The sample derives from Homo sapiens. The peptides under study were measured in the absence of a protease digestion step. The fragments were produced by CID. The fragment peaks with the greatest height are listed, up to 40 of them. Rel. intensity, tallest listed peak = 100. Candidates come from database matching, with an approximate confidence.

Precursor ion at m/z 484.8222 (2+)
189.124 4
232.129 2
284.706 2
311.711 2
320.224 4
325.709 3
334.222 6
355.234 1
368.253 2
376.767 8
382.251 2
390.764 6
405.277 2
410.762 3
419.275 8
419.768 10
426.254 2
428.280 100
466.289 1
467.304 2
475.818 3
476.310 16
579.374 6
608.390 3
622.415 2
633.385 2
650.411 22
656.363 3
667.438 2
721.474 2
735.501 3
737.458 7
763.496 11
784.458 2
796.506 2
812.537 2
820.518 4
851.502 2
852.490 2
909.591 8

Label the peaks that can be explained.
ion	m/z
y2 +GL	189.12
y8	812.54
b6	667.44
b6²⁺	334.22
b7²⁺ +L	390.76
b8²⁺ +G	419.28
y4-H2O	355.23
b4-NH3	466.29
b5-NH3	579.37
b6-NH3	650.41
b6-NH3²⁺	325.71
b7-NH3	763.50
b7-NH3²⁺	382.25
b8-NH3	820.52
b8-NH3²⁺	410.76
precursor-H2O²⁺	475.82
precursor-NH3²⁺	476.31

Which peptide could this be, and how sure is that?
RRLGLALGL, 0.99
Probably mixed in: ALKPDLVNV (2+, m/z 484.79): y2 232.13, y6 656.36, b7 737.46, y7 784.46, b8 851.50